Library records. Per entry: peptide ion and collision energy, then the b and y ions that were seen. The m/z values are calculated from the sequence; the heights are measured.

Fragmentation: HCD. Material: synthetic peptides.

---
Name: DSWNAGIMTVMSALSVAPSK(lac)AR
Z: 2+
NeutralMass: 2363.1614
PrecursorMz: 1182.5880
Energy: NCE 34
moz: [175.119, 203.066, 246.156, 389.146, 446.272, 503.188, 533.304, 574.226, 630.357, 631.247, 701.394, 744.331, 800.462, 887.495, 1000.579, 1071.616, 1158.648, 1289.688, 1388.757, 1489.804, 1620.845, 1733.929, 1790.950, 1861.987]
int: [0.31, 0.04, 0.07, 0.04, 0.07, 0.05, 0.11, 0.22, 0.94, 0.14, 1.00, 0.09, 0.32, 0.60, 0.43, 0.34, 0.63, 0.98, 0.44, 0.54, 0.80, 0.10, 0.28, 0.08]
annotation: ["y1", "b2", "y2", "b3", "y3", "b4", "y4", "b5", "y5", "b6", "y6", "b7", "y7", "y8", "y9", "y10", "y11", "y12", "y13", "y14", "y15", "y16", "y17", "y18"]

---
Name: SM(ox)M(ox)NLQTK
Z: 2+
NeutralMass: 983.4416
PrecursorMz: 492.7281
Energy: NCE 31
moz: [147.113, 235.075, 248.160, 375.694, 376.219, 382.110, 449.212, 489.303, 496.153, 603.346, 609.237, 737.296, 750.381, 838.343, 897.417]
int: [0.54, 0.71, 0.70, 0.09, 0.28, 0.08, 0.39, 0.34, 0.19, 0.47, 0.11, 0.03, 1.00, 0.01, 0.01]
annotation: ["y1", "b2", "y2", "y6^2", "y3", "b3", "y7^2", "y4", "b4", "y5", "b5", "b6", "y6", "b7", "y7"]

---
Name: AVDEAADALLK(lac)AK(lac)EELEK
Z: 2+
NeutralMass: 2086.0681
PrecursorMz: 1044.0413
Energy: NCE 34
moz: [147.113, 171.113, 276.155, 286.140, 389.239, 415.182, 486.219, 518.282, 557.257, 647.325, 672.284, 743.321, 847.441, 856.405, 918.478, 969.489, 1118.594, 1231.678, 1344.762, 1415.799, 1530.826, 1601.863, 1672.900]
int: [0.24, 0.24, 0.15, 0.43, 0.23, 0.25, 0.19, 0.32, 0.11, 0.40, 0.16, 0.29, 0.49, 0.19, 1.00, 0.06, 0.90, 0.81, 0.45, 0.28, 0.44, 0.28, 0.13]
annotation: ["y1", "b2", "y2", "b3", "y3", "b4", "b5", "y4", "b6", "y5", "b7", "b8", "y6", "b9", "y7", "b10", "y8", "y9", "y10", "y11", "y12", "y13", "y14"]

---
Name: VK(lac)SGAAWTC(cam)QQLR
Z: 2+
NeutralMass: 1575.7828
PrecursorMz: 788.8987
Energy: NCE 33
moz: [175.119, 288.203, 300.192, 387.224, 416.262, 544.320, 586.320, 701.843, 805.398, 1190.573]
int: [0.53, 0.12, 1.00, 0.33, 0.12, 0.12, 0.08, 0.06, 0.04, 0.35]
annotation: ["y1", "y2", "b2", "b3", "y3", "y4", "b6", "b12^2", "y6", "y10"]

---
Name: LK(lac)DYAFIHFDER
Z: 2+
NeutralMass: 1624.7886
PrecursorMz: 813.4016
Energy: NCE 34
moz: [175.119, 304.162, 314.207, 419.188, 429.234, 566.257, 592.298, 599.288, 656.801, 663.335, 703.316, 756.859, 810.403, 816.400, 963.468, 1034.505, 1060.546, 1197.569, 1312.596, 1512.712]
int: [0.30, 1.00, 0.31, 0.13, 0.47, 0.19, 0.04, 0.04, 0.02, 0.06, 0.59, 0.06, 0.04, 0.34, 0.50, 0.46, 0.02, 0.39, 0.71, 0.03]
annotation: ["y1", "y2", "b2", "y3", "b3", "y4", "b4", "y9^2", "y10^2", "b5", "y5", "y11^2", "b6", "y6", "y7", "y8", "b8", "y9", "y10", "y11"]

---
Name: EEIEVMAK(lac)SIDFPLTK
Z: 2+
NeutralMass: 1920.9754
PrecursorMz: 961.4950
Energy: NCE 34
moz: [147.113, 248.160, 259.092, 361.245, 372.177, 458.297, 501.219, 600.288, 605.366, 720.393, 833.477, 920.509, 1120.625, 1191.662, 1322.702, 1421.771, 1550.813]
int: [0.22, 0.31, 0.75, 0.07, 0.27, 1.00, 0.19, 0.12, 0.55, 0.21, 0.08, 0.41, 0.24, 0.37, 0.37, 0.08, 0.06]
annotation: ["y1", "y2", "b2", "y3", "b3", "y4", "b4", "b5", "y5", "y6", "y7", "y8", "y9", "y10", "y11", "y12", "y13"]

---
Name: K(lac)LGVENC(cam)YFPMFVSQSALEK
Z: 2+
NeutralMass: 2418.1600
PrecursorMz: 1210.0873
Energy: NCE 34
moz: [147.113, 314.207, 371.229, 460.277, 547.309, 599.340, 762.399, 861.468, 1008.536, 1236.629, 1383.698]
int: [0.16, 0.31, 0.92, 0.11, 0.29, 0.11, 0.59, 0.19, 0.16, 1.00, 0.33]
annotation: ["y1", "b2", "b3", "y4", "y5", "b5", "y7", "y8", "y9", "y11", "y12"]

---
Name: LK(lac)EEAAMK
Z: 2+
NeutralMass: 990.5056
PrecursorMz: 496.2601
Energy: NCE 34
moz: [147.113, 278.153, 314.207, 349.190, 420.228, 439.718, 443.250, 549.270, 572.293, 643.330, 678.313, 714.367, 845.407, 878.429]
int: [0.37, 0.29, 0.27, 0.20, 0.24, 0.16, 0.06, 0.24, 0.02, 0.03, 1.00, 0.04, 0.01, 0.66]
annotation: ["y1", "y2", "b2", "y3", "y4", "y7^2", "b3", "y5", "b4", "b5", "y6", "b6", "b7", "y7"]